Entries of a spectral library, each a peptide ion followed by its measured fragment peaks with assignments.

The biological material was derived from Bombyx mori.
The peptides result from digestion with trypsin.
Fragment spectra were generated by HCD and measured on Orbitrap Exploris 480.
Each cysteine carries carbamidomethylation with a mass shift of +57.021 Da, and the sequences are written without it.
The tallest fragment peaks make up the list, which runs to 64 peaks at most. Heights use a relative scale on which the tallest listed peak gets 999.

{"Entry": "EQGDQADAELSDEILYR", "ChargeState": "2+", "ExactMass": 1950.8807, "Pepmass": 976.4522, "productMz": [1323.645, 1208.619, 895.454, 1394.685, 1008.539, 175.119, 347.205, 1137.581, 240.098, 412.147, 1694.797, 693.395, 959.424, 1695.776, 451.267, 611.243, 301.115, 338.184, 540.204, 297.120, 958.450, 1522.738, 808.422, 564.353, 429.174, 258.110, 932.433, 315.130, 1505.715, 726.265, 244.093, 212.103, 445.202, 366.141, 523.183, 1637.766, 395.120, 352.167, 430.155, 329.108, 483.185, 241.077, 1305.643, 1119.566, 594.220, 612.239, 522.193, 630.251, 223.072, 541.190, 413.139, 283.106, 1506.745, 173.055, 372.151, 411.161, 384.152, 158.092, 1376.670, 246.156, 797.312, 593.229, 608.268, 629.252], "height": [999, 793, 778, 772, 695, 675, 655, 601, 566, 470, 382, 352, 298, 294, 289, 281, 256, 255, 240, 227, 221, 214, 198, 185, 179, 177, 142, 140, 115, 112, 112, 111, 110, 108, 101, 99, 99, 94, 93, 92, 86, 83, 83, 82, 81, 79, 77, 75, 75, 74, 73, 72, 71, 69, 68, 68, 63, 63, 63, 62, 61, 59, 59, 57], "label": ["y11", "y10", "y7", "y12", "y8", "y1", "", "y9", "b2-H2O", "b4-H2O", "y15", "y5", "", "", "y3", "b6-H2O", "int. QGD", "y2", "b5-H2O", "b3-H2O", "", "y13", "y6", "y4", "int. QGDQ", "b2", "", "b3", "y13-NH3", "b7-H2O", "int. DQ", "", "", "", "", "y14", "", "", "b4", "", "", "", "y11-H2O", "y9-H2O", "", "", "", "", "", "b5-NH3", "", "", "", "int. GD", "int. GDQA", "", "", "y1-NH3", "y12-H2O", "", "b8-H2O", "", "", "b6"]}
Probability correct: 99%

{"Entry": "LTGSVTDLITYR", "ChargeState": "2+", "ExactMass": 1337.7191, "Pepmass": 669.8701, "productMz": [881.474, 1124.597, 187.144, 665.399, 215.139, 780.427, 980.542, 142.123, 1225.643, 439.231, 552.315, 175.119, 1067.574, 254.151, 341.183, 152.107, 228.098, 801.486, 327.166, 197.129, 246.109, 938.541, 159.092, 169.134, 672.442, 226.119, 338.184, 159.076, 1106.591, 359.194, 299.173, 766.406, 314.172, 1236.623, 897.453, 159.113, 330.167, 294.182, 345.178, 430.269, 214.083, 1207.644, 1010.540, 412.257, 1235.635, 559.356, 377.148, 147.113, 554.312, 262.119, 201.124, 317.183, 1125.910, 881.696, 187.110, 863.457, 321.156, 331.199, 850.385, 309.158, 837.448, 422.199, 272.161, 158.093], "height": [999, 988, 614, 445, 370, 369, 266, 265, 246, 246, 236, 193, 191, 175, 154, 142, 122, 120, 118, 111, 109, 98, 98, 91, 83, 82, 81, 73, 66, 64, 58, 56, 55, 53, 52, 52, 52, 50, 49, 49, 45, 45, 45, 42, 42, 40, 39, 37, 36, 35, 35, 34, 34, 33, 33, 33, 32, 32, 32, 30, 30, 30, 29, 29], "label": ["y7", "y10", "a2", "y5", "b2", "y6", "y8", "", "y11", "y3", "y4", "y1", "y9", "b3-H2O", "b4-H2O", "", "int. TGS-H2O", "", "", "b2-H2O", "int. TGS", "", "", "", "", "", "y2", "int. TG", "y10-H2O", "b4", "", "", "", "", "", "int. SV-CO", "int. TDL", "", "int. TGSV", "", "", "y11-H2O", "", "", "", "", "", "", "", "", "int. VT", "", "", "", "int. SV", "y7-H2O", "y2-NH3", "a4", "", "", "", "y3-NH3", "b3", "y1-NH3"]}
Probability correct: 99%

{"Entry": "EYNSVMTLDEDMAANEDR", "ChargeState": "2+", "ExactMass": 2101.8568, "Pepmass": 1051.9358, "productMz": [1511.615, 1510.619, 1379.580, 1165.446, 458.168, 476.178, 175.119, 1278.530, 806.348, 419.190, 389.146, 265.119, 807.340, 575.247, 293.114, 247.108, 275.103, 1610.687, 921.375, 290.146, 675.307, 604.272, 494.189, 557.236, 1609.697, 530.227, 407.157, 459.165, 534.219, 1697.715, 202.083, 533.232, 1034.454, 1493.602, 301.151, 184.072, 283.141, 676.299, 1696.739, 605.262, 547.252, 278.114, 548.241, 461.204, 1492.605, 576.243, 558.228, 912.963, 593.258, 565.261, 529.242, 448.184, 1698.690, 401.183, 298.140, 1362.559, 1824.919, 449.170, 954.453, 390.144, 512.215, 347.138, 243.133, 430.191], "height": [999, 887, 657, 594, 554, 434, 423, 390, 323, 308, 280, 268, 259, 226, 214, 200, 196, 186, 184, 176, 175, 167, 165, 153, 153, 141, 139, 134, 134, 132, 132, 131, 129, 127, 124, 112, 110, 109, 99, 97, 94, 93, 91, 90, 88, 87, 85, 80, 76, 75, 72, 69, 65, 65, 64, 60, 60, 59, 55, 53, 51, 51, 48, 47], "label": ["y13 13C", "y13", "y12", "y10", "", "b4-H2O", "y1", "y11", "y7", "y3", "b3-H2O", "a2", "b7-H2O", "b5-H2O", "b2", "", "b2-H2O", "y14 13C", "y8", "y2", "y6", "y5", "b4", "", "y14", "", "b3", "", "", "", "int. NS", "y4", "", "y13-NH3", "int. NSV", "int. NS-H2O", "int. NSV-H2O", "", "", "", "", "int. YN", "", "int. MTLD", "y13-H2O", "", "", "", "b5", "a5", "", "", "", "y3-H2O", "", "y12-NH3", "", "", "", "", "", "", "", ""]}
Probability correct: 99%

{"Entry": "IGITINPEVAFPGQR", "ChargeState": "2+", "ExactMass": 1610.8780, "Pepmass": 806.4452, "productMz": [748.473, 1000.523, 788.469, 1114.566, 367.235, 199.181, 457.252, 1227.649, 675.363, 227.176, 175.119, 385.245, 774.433, 187.145, 215.139, 1328.703, 272.162, 604.323, 440.225, 254.150, 279.098, 336.119, 251.103, 328.195, 903.471, 1097.538, 588.284, 171.113, 1176.592, 228.134, 284.198, 215.114, 1004.528, 1385.739, 528.316, 891.438, 1384.738, 770.462, 739.422, 500.764, 1329.691, 419.239, 1238.648, 481.273, 1166.635, 329.183, 1055.630, 480.320, 1237.665, 990.536, 183.113, 1063.510, 197.128, 860.446, 989.528, 1037.589, 310.176, 357.250, 1168.694, 261.160, 219.112, 554.296, 159.092, 1125.540], "height": [999, 739, 413, 408, 197, 185, 150, 123, 120, 118, 113, 108, 85, 77, 77, 75, 73, 72, 65, 60, 59, 58, 54, 49, 47, 47, 46, 45, 44, 43, 42, 42, 42, 41, 40, 38, 38, 38, 37, 37, 37, 37, 36, 36, 36, 35, 35, 35, 35, 34, 34, 34, 33, 32, 31, 31, 31, 31, 29, 28, 27, 26, 26, 25], "label": ["", "y9", "", "y10", "b4-H2O", "", "y4", "y11", "y6", "", "y1", "b4", "y7", "int. IT-CO", "int. IT", "y12", "int. GIT", "y5", "y4-NH3", "int. GIT-H2O", "", "", "", "", "y8", "y10-NH3", "", "b2", "", "int. IN", "b3", "", "", "", "", "", "", "", "", "y9^2", "", "", "", "", "", "int. TIN", "", "b5-H2O", "", "", "", "", "int. IT-H2O", "", "", "", "", "a4", "", "", "int. AF", "", "", ""]}
Probability correct: 99%

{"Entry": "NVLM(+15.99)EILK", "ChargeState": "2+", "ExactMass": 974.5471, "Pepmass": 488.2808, "productMz": [186.124, 120.081, 136.076, 762.444, 698.447, 147.113, 390.170, 260.197, 141.102, 169.097, 175.119, 129.102, 214.119, 233.165, 130.086, 173.129, 649.361, 871.499, 714.383, 127.087, 247.109, 570.331, 503.251, 231.113, 229.156, 407.266, 265.120, 326.172, 807.503, 201.124, 774.437, 439.256, 502.324, 585.363, 197.129, 110.071, 713.379, 647.353, 263.140, 261.160, 277.086, 373.281, 169.134, 277.154, 288.204, 261.127, 128.107, 475.258, 311.140, 180.102, 861.461, 185.165, 683.428, 242.185, 158.093, 102.055, 249.160, 322.188, 283.145, 159.093, 199.182, 566.313, 130.066, 484.314], "height": [999, 517, 301, 292, 288, 272, 198, 191, 175, 175, 162, 161, 153, 130, 126, 120, 118, 113, 106, 104, 96, 93, 92, 90, 88, 84, 77, 74, 72, 72, 70, 70, 69, 69, 69, 69, 66, 66, 63, 57, 54, 53, 51, 51, 50, 49, 49, 48, 47, 46, 45, 43, 41, 38, 35, 35, 34, 34, 33, 33, 32, 32, 30, 30], "label": ["a2", "", "", "y6", "y6-CH4SO", "y1", "int. LM(+15.99)E", "y2", "", "", "", "y1-H2O", "b2", "", "y1-NH3", "", "y5", "", "", "", "", "", "int. LM(+15.99)EI", "", "", "", "", "", "", "", "", "", "y4", "y5-CH4SO", "", "", "", "", "", "", "", "y3", "", "", "", "", "", "", "", "", "", "", "", "y2-H2O", "", "immonium E", "", "", "", "", "", "", "", "y4-H2O"]}
Probability correct: 99%